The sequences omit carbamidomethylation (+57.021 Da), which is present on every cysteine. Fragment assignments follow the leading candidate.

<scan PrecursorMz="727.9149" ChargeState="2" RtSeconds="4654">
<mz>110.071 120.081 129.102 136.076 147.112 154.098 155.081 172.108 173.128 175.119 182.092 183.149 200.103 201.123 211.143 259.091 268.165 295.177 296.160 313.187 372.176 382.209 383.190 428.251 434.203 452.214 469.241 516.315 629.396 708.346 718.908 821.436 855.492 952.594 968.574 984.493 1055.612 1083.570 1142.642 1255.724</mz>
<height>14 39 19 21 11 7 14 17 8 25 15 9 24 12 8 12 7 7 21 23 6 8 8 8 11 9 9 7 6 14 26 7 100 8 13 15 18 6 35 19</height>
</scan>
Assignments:
172.108	a2
173.128	LS-CO internal
175.119	y1
182.092	b2-H2O
183.149	LP-CO internal
200.103	b2
201.123	LS internal
211.143	LP internal
295.177	b3-H2O
296.160	b3-NH3
313.187	b3
382.209	b4-H2O
383.190	b4-NH3
428.251	y7(2+)
469.241	b5-H2O
516.315	y4
629.396	y5
718.908	p-H2O(2+)
855.492	y7
968.574	y8
1055.612	y9
1142.642	y10
1255.724	y11
Possible sequences:
- QALSSLPEIVLER (confidence 99%)
Modifications: none
Elemental formula: C64H111N17O21
Precursor error: +0.8 ppm
Matched intensity: 66%
Bond coverage: 8 of 12
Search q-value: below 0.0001
From protein: NACHT, LRR and PYD domains-containing protein 6 (Nlrp6, Q91WS2)
Position in protein: 633-645
Neutral mass: 1453.815 Da

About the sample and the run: The sample under study is from Mus musculus. The proteins underwent trypsin digestion. The technique used to fragment the peptides was HCD.